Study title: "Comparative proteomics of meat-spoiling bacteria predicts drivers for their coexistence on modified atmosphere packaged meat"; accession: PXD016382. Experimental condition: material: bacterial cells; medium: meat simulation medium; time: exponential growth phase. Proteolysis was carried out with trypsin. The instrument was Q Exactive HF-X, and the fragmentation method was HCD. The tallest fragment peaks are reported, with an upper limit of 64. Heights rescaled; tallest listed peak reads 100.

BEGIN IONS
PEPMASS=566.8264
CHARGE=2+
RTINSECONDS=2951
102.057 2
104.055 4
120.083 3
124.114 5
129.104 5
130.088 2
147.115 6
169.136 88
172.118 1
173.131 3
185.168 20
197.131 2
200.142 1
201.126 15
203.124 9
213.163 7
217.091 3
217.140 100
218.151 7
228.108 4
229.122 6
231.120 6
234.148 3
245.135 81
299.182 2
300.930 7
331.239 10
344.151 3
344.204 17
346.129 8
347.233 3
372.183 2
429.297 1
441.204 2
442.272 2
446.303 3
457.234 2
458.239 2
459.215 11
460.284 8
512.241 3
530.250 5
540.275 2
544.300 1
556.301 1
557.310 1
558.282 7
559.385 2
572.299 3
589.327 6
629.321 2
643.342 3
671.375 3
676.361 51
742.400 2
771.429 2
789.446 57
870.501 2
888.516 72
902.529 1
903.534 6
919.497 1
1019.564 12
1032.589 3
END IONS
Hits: {"LMVISEELAK": "firm"}
PTMs: none
Molecular formula: C50H89N11O16S
Theoretical neutral mass: 1131.6209 Da
Precursor mass error: +15.3 ppm
Protein: Nucleoside diphosphate kinase (ndk, A0A2X0RLA0)
Location: 37-46
Organism: Brochothrix thermosphacta
Residues the ladder does not order: none
Fragment annotation: 102.06 is Imm-E; 104.06 is Imm-M; 129.10 is y1-H2O; 130.09 is y1-NH3; 147.12 is y1; 185.17 is int(VI-CO); 200.14 is y2-H2O; 201.13 is y2-NH3; 203.12 is int(MV-CO); 213.16 is int(VI); 217.14 is a2; 218.15 is y2; 231.12 is int(MV); 245.14 is b2; 331.24 is y3; 344.20 is b3; 346.13 is int(SEE); 372.18 is int(EEL); 442.27 is y4-H2O; 459.22 is int(ISEE); 460.28 is y4; 572.30 is y5-NH3; 589.33 is y5; 676.36 is y6; 771.43 is y7-H2O; 789.45 is y7; 870.50 is y8-H2O; 888.52 is y8; 1019.56 is y9
Another precursor seems to contribute: VEDDLIVLSK, charge 2, m/z 565.83; its peaks: 229.12 is b2; 234.15 is y2; 344.15 is b3; 347.23 is y3; 446.30 is y4; 559.39 is y5; 902.53 is y8